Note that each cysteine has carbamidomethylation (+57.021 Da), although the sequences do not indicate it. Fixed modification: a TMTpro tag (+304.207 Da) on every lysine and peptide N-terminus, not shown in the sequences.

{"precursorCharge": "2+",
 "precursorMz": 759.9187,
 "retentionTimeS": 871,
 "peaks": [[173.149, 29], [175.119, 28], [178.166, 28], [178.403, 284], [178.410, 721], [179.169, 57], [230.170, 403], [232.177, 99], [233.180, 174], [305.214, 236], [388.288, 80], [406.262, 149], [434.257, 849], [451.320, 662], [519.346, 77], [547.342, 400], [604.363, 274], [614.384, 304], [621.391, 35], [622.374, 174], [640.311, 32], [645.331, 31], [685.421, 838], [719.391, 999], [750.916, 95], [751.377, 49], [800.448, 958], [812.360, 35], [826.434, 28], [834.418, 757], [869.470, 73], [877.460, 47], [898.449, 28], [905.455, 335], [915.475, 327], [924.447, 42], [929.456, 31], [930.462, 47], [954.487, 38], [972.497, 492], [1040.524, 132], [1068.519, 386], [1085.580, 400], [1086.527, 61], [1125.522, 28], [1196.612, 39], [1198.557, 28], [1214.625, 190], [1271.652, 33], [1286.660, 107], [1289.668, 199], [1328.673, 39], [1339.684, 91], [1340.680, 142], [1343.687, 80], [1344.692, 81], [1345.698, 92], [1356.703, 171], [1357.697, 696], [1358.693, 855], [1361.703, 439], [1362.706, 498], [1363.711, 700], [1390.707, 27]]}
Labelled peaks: 451.320 -> y1, 614.384 -> y2, 685.421 -> y3, 800.448 -> y4, 915.475 -> y5, 972.497 -> y6, 1085.580 -> y7, 434.257 -> b1, 547.342 -> b2, 604.363 -> b3, 719.391 -> b4, 834.418 -> b5, 905.455 -> b6, 1068.519 -> b7, 898.449 -> y5-NH3, 954.487 -> y6-H2O, 406.262 -> a1, 519.346 -> a2, 877.460 -> a6, 1040.524 -> a7, 750.916 -> p-H2O++, 305.214 -> whole tag
Proposed sequence: ELGN(deam)DAYK, 0.99
Mass error: +0.4 ppm
From protein: Stress-induced-phosphoprotein 1 (STIP1, P31948)
Residues: 230-237
Protein's organism: Homo sapiens

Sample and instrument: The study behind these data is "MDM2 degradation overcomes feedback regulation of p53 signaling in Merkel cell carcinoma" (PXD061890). In terms of species, the sample is from Homo sapiens. Digestion was done with trypsin. The spectra come from Orbitrap Fusion Lumos, and fragmentation was by HCD.